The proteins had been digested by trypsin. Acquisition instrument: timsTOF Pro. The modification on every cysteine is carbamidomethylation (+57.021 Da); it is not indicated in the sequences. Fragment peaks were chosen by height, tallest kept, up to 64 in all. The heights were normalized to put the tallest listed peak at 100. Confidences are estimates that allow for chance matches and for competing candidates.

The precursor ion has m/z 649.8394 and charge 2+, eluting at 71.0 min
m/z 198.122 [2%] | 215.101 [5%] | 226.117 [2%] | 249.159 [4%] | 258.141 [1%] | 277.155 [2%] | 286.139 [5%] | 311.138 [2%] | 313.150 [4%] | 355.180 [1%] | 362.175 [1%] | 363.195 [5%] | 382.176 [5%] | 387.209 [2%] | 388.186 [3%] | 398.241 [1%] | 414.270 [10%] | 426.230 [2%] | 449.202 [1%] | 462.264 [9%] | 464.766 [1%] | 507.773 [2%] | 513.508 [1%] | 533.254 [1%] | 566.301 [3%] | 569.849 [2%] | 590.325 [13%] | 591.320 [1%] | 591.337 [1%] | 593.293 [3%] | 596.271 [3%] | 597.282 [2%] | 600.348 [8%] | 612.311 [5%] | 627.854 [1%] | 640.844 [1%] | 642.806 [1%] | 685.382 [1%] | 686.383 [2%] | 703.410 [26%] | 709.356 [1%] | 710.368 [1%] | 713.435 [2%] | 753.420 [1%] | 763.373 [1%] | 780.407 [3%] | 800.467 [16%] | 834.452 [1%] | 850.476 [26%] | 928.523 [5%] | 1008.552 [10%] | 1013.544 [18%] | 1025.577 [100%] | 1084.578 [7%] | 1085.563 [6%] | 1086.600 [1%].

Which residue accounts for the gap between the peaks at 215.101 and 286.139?
Gap: 71.038 | Match: alanine (A) | Residue mass: 71.037

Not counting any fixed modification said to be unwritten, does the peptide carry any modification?
No.

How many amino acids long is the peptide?
Residues: 11.

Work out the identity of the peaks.
363.195: y3 +STR, 462.264: y4 +V, 590.325: y5 +Q, 703.410: y6 +L, 850.476: y7 +F, 1013.544: y8 +Y, 1084.578: y9 +A, 215.101: b2 +DV, 286.139: b3 +A, 449.202: b4 +Y, 596.271: b5 +F, 709.356: b6 +L, 686.383: y6-NH3, 258.141: a3, 640.844: p-H2O^2, 382.176: AYF internal

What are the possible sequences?
* DVAYFLQVSTR, probability 0.99

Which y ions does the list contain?
y3, y4, y5, y6, y7, y8 and y9.